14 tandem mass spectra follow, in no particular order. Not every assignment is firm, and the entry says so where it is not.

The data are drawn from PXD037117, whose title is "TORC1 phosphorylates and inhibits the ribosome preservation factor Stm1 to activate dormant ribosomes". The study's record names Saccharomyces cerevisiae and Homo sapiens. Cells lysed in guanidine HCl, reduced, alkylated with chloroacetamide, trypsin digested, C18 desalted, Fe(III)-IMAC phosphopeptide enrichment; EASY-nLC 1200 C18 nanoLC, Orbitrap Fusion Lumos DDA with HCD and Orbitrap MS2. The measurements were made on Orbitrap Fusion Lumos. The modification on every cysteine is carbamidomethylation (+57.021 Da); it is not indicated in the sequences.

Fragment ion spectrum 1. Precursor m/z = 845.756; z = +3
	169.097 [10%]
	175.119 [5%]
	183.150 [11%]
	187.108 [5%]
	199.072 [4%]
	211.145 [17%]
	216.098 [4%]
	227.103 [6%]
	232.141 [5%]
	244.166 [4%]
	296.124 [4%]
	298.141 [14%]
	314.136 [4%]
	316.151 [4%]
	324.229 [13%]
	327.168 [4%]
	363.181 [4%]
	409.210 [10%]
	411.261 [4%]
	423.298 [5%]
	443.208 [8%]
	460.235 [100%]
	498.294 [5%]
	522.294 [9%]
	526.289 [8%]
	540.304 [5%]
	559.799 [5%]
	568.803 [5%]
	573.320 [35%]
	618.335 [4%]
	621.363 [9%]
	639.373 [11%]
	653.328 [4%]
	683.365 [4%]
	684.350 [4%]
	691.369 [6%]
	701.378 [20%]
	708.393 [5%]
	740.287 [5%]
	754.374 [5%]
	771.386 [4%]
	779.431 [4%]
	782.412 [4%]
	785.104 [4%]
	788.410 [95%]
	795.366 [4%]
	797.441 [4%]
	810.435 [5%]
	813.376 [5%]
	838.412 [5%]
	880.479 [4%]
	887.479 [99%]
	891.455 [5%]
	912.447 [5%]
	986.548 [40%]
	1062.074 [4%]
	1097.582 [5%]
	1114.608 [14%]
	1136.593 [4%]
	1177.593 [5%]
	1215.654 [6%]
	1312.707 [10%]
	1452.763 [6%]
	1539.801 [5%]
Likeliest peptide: VSEPLLSATSAS[Phospho]PTQVVSQLPMGR 0.98
Modified residues: phosphorylation on S12 | Residues whose order the peaks leave open: V1-S2, P4-L5, S7-A8, T9-S12
Assigned peaks: 460.235 y4 | 887.479 y8 | 788.410 y7 | 986.548 y9 | 573.320 y5 | 701.378 y6 | 211.145 PL internal | 1114.608 y10 | 298.141 b3-H2O | 324.229 PLL internal | 639.373 b6 | 183.150 PL-CO internal | 169.097 b2-H2O | 1312.707 y12 | 621.363 b6-H2O | 443.208 y4-NH3 | 526.289 b5 | 1215.654 y11 | 1452.763 y14-H3PO4 | 227.103 EP internal | 691.369 y13-H3PO4++ | 232.141 y2 | 187.108 b2 | 1097.582 y10-NH3 | 708.393 b7-H2O | 498.294 a5 | 1539.801 y15-H3PO4 | 175.119 y1 | 216.098 SQ internal | 880.479 b9-H2O | 411.261 PLLS internal | 314.136 SEP internal | 363.181 y3 | 296.124 SEP-H2O internal | 779.431 b8-H2O | 327.168 PTQ internal | 316.151 b3 | 771.386 y7-NH3 | 684.350 y6-NH3 | 797.441 b8

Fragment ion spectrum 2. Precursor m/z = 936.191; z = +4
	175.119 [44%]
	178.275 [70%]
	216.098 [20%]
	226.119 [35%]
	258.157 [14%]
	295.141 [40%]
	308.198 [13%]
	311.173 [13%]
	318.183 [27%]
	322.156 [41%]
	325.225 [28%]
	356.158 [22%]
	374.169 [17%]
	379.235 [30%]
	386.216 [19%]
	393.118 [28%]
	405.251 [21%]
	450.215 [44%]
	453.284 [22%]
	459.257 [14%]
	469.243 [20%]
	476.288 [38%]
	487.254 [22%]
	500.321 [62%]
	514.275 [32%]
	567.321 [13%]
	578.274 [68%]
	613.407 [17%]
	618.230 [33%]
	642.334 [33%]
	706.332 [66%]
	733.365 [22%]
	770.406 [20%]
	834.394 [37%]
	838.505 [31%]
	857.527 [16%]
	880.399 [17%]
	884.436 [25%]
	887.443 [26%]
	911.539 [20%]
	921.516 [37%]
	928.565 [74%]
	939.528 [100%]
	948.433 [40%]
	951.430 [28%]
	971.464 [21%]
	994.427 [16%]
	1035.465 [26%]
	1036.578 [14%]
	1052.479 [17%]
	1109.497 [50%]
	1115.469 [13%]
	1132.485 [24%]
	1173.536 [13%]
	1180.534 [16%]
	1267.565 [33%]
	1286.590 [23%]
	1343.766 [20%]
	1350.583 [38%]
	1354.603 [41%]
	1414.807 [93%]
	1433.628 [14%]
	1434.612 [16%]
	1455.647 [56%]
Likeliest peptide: unidentified

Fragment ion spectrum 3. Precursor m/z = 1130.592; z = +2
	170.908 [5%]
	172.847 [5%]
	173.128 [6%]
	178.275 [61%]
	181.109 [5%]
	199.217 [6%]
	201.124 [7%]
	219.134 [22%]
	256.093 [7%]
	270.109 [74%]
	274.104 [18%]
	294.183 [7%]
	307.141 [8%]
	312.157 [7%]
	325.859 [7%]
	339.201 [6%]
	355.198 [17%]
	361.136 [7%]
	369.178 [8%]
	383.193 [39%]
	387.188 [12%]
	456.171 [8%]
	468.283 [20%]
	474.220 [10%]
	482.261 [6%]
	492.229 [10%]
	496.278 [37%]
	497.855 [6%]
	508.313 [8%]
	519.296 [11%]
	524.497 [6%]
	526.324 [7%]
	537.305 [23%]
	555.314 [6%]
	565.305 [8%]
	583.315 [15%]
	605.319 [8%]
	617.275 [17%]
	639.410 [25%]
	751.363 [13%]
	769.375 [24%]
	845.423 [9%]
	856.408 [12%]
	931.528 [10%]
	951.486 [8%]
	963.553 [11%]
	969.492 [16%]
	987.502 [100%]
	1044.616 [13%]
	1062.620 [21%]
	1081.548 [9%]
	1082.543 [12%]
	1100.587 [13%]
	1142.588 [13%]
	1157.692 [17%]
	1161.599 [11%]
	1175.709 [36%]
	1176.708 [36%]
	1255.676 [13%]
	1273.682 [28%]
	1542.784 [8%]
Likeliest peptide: not identified

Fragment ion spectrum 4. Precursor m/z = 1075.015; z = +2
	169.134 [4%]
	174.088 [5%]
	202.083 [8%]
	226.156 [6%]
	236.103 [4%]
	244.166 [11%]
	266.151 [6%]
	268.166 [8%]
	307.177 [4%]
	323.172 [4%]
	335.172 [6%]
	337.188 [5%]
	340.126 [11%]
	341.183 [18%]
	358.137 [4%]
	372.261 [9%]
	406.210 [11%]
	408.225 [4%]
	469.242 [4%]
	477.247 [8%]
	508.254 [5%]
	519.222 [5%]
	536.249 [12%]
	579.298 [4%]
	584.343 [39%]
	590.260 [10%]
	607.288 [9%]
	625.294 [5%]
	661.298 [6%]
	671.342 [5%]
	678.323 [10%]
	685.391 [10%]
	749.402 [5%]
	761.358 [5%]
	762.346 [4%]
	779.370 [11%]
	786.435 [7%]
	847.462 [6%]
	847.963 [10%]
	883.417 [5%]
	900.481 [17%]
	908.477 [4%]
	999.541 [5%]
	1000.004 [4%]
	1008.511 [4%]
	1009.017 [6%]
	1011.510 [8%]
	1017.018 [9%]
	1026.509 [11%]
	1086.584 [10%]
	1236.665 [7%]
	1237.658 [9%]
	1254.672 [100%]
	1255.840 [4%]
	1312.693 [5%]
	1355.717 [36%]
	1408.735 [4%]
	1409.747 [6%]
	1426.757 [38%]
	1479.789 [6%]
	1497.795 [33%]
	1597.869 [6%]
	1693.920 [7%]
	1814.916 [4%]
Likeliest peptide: NSSS[Phospho]PVAATPASVNTTPDKPK 0.80; alternatively NSS[Phospho]SPVAATPASVNTTPDKPK 0.15
Assigned peaks, taking the likeliest candidate: 1254.672 y12 | 584.343 y5 | 1426.757 y14 | 1355.717 y13 | 1497.795 y15 | 341.183 PDK internal | 900.481 y8 | 244.166 y2 | 847.963 y17++ isotope | 1086.584 y10 | 685.391 y6 | 372.261 y3 | 1237.658 y12-NH3 | 202.083 b2 | 268.166 PVA internal | 786.435 y7 | 1236.665 y12-H2O | 1693.920 y17 | 847.462 y17++ | 226.156 y2-H2O | 1479.789 y15-H2O | 1409.747 y14-H2O isotope | 999.541 y9 | 749.402 y15++ | 625.294 b7-H3PO4 | 174.088 a2 | 1408.735 y14-H2O | 358.137 b4-H3PO4 | 469.242 PASVN internal

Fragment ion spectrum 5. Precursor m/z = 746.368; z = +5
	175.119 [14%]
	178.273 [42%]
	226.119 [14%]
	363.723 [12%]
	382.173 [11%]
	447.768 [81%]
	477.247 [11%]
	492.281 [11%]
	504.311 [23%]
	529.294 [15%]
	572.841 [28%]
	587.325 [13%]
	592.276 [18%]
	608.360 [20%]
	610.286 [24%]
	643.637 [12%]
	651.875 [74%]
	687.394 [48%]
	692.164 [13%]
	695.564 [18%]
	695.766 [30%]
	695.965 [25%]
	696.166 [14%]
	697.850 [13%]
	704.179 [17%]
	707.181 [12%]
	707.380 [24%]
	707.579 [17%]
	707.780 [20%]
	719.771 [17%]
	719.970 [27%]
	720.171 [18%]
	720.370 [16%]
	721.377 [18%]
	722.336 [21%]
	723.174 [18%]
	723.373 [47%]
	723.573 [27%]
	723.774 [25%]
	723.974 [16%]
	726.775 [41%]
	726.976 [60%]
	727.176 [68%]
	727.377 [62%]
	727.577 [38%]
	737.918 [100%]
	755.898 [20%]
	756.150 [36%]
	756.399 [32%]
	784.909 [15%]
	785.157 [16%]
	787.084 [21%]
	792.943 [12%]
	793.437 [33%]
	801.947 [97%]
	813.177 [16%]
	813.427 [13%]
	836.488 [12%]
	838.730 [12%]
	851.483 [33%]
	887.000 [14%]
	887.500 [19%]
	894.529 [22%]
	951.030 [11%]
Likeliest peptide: unknown

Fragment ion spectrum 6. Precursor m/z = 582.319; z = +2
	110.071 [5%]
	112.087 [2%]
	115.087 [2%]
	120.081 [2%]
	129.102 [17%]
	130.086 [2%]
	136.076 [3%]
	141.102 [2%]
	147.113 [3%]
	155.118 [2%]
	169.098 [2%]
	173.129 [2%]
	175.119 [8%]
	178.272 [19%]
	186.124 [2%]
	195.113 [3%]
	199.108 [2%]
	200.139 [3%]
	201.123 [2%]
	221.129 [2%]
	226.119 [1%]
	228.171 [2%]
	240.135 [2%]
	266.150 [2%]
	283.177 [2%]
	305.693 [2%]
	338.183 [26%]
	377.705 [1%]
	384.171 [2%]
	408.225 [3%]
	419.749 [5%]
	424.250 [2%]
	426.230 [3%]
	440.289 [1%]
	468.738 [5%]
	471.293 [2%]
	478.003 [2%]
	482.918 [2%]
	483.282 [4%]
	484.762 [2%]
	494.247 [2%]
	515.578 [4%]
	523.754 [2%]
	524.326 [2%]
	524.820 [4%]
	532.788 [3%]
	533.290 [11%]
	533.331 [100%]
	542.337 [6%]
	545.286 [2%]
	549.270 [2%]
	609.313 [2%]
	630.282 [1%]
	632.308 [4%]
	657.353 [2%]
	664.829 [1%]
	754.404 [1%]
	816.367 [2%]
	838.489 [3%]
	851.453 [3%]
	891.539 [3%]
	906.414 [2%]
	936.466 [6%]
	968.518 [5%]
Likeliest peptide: no reliable match

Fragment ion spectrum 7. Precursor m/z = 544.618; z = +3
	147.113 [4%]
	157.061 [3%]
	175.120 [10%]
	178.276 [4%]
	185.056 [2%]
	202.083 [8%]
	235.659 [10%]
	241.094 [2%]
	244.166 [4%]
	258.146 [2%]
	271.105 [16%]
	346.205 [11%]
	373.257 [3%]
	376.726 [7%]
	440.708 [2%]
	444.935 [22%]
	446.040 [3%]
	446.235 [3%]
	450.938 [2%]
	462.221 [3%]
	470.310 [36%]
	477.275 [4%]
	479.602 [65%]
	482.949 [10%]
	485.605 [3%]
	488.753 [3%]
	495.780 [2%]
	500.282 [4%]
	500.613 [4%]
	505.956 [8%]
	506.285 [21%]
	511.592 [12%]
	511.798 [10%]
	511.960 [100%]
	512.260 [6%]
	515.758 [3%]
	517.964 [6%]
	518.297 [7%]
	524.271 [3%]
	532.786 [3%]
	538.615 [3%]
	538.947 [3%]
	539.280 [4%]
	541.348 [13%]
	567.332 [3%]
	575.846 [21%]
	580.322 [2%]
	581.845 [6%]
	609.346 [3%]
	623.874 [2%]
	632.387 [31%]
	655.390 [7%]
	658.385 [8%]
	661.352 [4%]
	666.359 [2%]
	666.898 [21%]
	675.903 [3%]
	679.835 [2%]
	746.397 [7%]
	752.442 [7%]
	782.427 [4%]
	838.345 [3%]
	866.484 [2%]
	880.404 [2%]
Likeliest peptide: SNS[Phospho]IKRNPNAPVVR 0.98
Modified residues: phosphorylation on S3 | Residues whose order the peaks leave open: S1-N2
Assigned peaks: 511.960 prec-H3PO4+++ | 470.310 y4 | 632.387 y11++ | 575.846 y10++ | 666.898 y12-H3PO4++ | 271.105 b3-H3PO4 | 541.348 y5 | 511.798 y9++ | 235.659 y4++ | 175.120 y1 | 202.083 b2 | 376.726 y7++ | 655.390 y6 | 752.442 y7 | 539.280 prec-NH3+++ isotope | 782.427 b7-H3PO4 | 538.947 prec-NH3+++ | 567.332 y10-NH3++ | 532.786 b10-H3PO4++ | 538.615 prec-H2O+++ | 373.257 y3 | 866.484 y8 | 440.708 b7++ | 623.874 y11-NH3++ | 679.835 b12++ | 185.056 b2-NH3 | 880.404 b7

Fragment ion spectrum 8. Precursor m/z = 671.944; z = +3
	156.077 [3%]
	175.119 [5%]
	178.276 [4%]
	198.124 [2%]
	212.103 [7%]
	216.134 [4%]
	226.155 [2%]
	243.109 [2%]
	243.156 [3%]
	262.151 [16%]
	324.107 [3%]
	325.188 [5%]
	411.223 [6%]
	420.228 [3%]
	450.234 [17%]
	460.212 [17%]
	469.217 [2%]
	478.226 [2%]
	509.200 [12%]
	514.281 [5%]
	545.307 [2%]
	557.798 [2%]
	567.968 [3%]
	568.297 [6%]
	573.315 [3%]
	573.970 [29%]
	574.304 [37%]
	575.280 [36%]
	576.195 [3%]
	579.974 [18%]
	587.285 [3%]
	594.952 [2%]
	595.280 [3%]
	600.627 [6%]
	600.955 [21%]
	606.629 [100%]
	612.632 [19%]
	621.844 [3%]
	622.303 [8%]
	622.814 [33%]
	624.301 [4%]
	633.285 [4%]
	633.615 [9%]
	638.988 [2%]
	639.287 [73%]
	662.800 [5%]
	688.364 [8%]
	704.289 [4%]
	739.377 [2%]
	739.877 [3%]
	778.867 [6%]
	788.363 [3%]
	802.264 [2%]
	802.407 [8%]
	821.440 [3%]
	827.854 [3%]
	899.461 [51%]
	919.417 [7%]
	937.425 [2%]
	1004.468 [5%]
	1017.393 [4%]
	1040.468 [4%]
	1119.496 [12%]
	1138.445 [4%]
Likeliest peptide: S[Phospho]RS[Phospho]NS[Phospho]KSKPNLPSESR 0.98
Modified residues: phosphorylation on S1, phosphorylation on S3 and phosphorylation on S5 | Residues whose order the peaks leave open: S1-R2, S3-S5, S13-E14
Assigned peaks: 639.287 prec-H3PO4+++ | 899.461 y8 | 575.280 y5 | 460.212 y4-H2O | 450.234 y8++ | 262.151 y2 | 509.200 b8-H3PO4++ | 802.407 y7 | 688.364 y6 | 175.119 y1 | 514.281 y9++ | 325.188 PNL internal | 1017.393 b8-H3PO4 | 621.844 y11++ | 324.107 b2 | 827.854 b14-H3PO4++ | 802.264 b6-H3PO4 | 557.798 y10++ | 478.226 y4

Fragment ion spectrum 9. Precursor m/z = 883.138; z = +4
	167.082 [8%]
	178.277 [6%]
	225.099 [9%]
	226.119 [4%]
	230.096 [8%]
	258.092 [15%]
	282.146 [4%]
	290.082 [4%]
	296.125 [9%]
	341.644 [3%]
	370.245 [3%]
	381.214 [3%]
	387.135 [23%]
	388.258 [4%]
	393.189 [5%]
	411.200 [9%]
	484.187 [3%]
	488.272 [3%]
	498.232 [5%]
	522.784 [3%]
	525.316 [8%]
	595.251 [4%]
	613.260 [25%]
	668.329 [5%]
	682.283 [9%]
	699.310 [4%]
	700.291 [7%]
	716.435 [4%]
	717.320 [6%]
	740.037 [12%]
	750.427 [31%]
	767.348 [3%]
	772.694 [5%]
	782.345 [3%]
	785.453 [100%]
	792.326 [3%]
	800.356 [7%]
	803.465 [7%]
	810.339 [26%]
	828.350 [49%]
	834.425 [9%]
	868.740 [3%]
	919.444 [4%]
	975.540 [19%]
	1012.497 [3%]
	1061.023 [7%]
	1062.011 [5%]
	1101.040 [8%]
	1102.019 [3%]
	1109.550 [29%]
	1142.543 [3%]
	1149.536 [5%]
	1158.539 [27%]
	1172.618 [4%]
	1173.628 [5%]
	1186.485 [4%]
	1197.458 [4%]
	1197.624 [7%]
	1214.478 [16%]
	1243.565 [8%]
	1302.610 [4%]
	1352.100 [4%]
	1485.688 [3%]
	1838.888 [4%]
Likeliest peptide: HSSVSDSQPCEPPSVGTEYSQGAS[Phospho]PQPQHQLK 0.99
Modified residues: phosphorylation on S24 | Residues whose order the peaks leave open: H1-S2, S3-V4, P9-E11, P12-Y19, S20-A23, P25-Q26, P27-Q28, Q30-K32
Assigned peaks: 828.350 b8 | 750.427 y6 | 1109.550 y21-H3PO4++ | 1158.539 y21++ | 810.339 b8-H2O | 613.260 b6 | 387.135 PCE internal | 975.540 y8 | 1214.478 b11 | 258.092 PC internal | 411.200 b4 | 225.099 b2 | 682.283 b7-H2O | 525.316 y4 | 230.096 PC-CO internal | 1061.023 y20-H3PO4++ | 700.291 b7 | 800.356 a8 | 498.232 b5 | 393.189 b4-H2O | 772.694 y21+++ | 1173.628 y11-H3PO4 isotope | 1149.536 y21-H2O++ | 226.119 QP internal | 595.251 b6-H2O | 1186.485 a11 | 290.082 CE internal | 1172.618 y11-H3PO4 | 919.444 y17-H3PO4++ | 282.146 PPS internal | 1302.610 y24-H3PO4++ | 388.258 y3 | 1197.458 b11-NH3 | 484.187 PCEP internal | 1012.497 y19-H3PO4++ | 1142.543 y9 | 341.644 b7-H2O++ | 488.272 y8++ | 522.784 y9-H3PO4++ | 1485.688 y13 | 381.214 PPSV internal | 370.245 y3-H2O

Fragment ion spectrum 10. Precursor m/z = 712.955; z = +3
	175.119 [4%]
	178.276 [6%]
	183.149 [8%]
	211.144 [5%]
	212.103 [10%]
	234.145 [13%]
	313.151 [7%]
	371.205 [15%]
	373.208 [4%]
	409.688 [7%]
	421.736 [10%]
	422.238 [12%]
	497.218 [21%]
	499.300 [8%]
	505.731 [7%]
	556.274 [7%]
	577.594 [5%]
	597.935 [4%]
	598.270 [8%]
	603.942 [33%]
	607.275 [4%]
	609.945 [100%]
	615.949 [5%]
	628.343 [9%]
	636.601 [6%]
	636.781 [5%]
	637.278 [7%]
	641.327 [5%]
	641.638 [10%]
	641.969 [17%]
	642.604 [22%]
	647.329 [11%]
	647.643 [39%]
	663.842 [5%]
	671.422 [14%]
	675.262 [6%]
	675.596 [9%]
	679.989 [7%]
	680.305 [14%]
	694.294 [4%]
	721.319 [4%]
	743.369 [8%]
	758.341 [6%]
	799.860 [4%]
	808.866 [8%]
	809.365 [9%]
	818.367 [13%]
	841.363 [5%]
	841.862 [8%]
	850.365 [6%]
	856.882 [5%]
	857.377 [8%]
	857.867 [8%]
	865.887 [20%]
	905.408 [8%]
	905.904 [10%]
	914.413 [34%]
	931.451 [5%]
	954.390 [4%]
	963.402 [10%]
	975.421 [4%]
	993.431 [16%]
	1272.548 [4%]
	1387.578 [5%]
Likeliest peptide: IPNTKDFDS[Phospho]S[Phospho]EDEKHSK 0.90; alternatively IPNT[Phospho]KDFDS[Phospho]SEDEKHSK 0.05
Modified residues: phosphorylation on S9 and phosphorylation on S10 | Residues whose order the peaks leave open: N3-D8, S9-E11, S16-K17
Assigned peaks, taking the likeliest candidate: 371.205 y3 | 680.305 prec-H3PO4+++ | 234.145 y2 | 963.402 y16-H3PO4++ | 675.596 y16+++ isotope | 628.343 y5 | 499.300 y4 | 743.369 y6 | 183.149 a2 | 675.262 y16+++ | 931.451 b8 | 211.144 b2

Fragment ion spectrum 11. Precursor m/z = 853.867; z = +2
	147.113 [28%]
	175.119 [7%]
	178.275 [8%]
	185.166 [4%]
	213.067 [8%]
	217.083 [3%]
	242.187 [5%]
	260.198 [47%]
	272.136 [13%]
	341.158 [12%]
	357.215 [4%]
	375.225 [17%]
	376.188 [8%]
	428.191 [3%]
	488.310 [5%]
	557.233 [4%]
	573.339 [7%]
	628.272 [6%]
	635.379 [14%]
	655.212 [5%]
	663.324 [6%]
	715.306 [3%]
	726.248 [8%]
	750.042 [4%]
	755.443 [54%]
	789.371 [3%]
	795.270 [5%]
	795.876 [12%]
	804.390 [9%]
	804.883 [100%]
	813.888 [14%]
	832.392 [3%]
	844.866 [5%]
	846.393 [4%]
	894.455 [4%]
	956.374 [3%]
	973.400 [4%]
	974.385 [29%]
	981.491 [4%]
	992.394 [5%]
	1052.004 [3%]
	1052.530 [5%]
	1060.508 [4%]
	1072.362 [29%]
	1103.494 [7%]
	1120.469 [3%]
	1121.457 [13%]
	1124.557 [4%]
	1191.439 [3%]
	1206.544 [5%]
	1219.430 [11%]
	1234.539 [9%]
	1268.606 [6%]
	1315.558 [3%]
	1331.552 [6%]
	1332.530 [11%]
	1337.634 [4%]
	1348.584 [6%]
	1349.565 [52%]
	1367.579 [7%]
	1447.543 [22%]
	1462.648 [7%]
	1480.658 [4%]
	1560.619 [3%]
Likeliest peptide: no peptide assigned

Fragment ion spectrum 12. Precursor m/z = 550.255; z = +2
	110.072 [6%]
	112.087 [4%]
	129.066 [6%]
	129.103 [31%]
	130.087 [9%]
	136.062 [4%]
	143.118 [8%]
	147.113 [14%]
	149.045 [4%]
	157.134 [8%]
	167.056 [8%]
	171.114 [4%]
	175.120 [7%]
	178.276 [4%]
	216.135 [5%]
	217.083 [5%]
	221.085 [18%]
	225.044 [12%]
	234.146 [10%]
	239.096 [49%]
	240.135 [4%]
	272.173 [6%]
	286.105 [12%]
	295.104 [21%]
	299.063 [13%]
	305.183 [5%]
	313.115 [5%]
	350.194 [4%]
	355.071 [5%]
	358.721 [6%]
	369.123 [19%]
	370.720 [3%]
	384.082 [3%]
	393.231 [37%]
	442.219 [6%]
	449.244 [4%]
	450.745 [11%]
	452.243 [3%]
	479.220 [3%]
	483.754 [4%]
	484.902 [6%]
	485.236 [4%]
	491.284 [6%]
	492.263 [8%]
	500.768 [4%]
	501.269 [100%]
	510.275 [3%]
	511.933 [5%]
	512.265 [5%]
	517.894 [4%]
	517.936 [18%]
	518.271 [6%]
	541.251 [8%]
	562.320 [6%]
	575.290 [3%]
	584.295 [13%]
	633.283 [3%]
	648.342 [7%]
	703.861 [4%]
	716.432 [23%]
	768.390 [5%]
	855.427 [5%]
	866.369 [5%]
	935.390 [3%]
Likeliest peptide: TDS[Phospho]PKSVASK 0.99
Modified residues: phosphorylation on S3 | Residues whose order the peaks leave open: T1-D2, P4-K5, S6-V7
Assigned peaks: 501.269 prec-H3PO4++ | 393.231 y8-H3PO4++ | 129.103 y1-H2O | 716.432 y7 | 147.113 y1 | 286.105 b3-H3PO4 | 450.745 y9-H3PO4++ | 234.146 y2 | 130.087 y1-NH3 | 541.251 prec-H2O++ | 143.118 VA-CO internal | 491.284 y5 | 442.219 y8++ | 358.721 y7++ | 305.183 y3 | 866.369 b8 | 216.135 y2-H2O | 768.390 b8-H3PO4 | 217.083 b2 | 855.427 b9-H3PO4 | 171.114 VA internal | 384.082 b3 | 935.390 b9-H2O

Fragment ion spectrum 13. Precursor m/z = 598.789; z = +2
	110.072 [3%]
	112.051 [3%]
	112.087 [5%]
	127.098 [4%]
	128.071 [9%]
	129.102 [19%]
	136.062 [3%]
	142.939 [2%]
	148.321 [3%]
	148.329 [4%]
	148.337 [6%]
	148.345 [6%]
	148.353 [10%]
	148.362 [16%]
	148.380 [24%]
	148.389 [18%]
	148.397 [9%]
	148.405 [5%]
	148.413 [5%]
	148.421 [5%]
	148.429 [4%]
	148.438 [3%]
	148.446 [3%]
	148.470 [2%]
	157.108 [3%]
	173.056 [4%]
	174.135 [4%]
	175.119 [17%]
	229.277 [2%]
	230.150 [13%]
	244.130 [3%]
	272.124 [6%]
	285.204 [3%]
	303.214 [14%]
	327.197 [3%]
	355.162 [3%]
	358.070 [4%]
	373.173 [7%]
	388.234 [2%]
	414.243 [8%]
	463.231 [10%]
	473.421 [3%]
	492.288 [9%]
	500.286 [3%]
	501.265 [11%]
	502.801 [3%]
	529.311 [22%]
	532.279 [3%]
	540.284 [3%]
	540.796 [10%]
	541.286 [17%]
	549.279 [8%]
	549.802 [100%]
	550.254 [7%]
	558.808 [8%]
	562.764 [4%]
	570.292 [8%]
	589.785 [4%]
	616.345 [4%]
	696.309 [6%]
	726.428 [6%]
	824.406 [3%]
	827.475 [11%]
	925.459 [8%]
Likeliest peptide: none found

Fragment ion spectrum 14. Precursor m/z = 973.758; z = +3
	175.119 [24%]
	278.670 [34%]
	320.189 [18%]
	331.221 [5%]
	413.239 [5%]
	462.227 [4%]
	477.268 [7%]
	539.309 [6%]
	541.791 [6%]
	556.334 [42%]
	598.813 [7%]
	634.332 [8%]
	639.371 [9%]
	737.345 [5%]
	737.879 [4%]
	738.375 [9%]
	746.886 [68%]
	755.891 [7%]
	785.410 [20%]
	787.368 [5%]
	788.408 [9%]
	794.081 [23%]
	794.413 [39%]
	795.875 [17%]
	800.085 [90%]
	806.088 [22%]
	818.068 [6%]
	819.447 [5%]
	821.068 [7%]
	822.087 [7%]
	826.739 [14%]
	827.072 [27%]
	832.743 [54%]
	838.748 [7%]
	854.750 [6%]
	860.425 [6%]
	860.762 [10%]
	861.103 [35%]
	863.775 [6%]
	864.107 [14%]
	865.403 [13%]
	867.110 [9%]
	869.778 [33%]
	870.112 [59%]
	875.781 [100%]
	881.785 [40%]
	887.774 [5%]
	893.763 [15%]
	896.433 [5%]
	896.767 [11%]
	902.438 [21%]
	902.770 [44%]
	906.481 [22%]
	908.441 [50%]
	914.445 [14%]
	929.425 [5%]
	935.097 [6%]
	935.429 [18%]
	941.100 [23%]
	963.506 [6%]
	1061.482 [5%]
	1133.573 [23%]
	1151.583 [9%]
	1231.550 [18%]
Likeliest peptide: no peptide assigned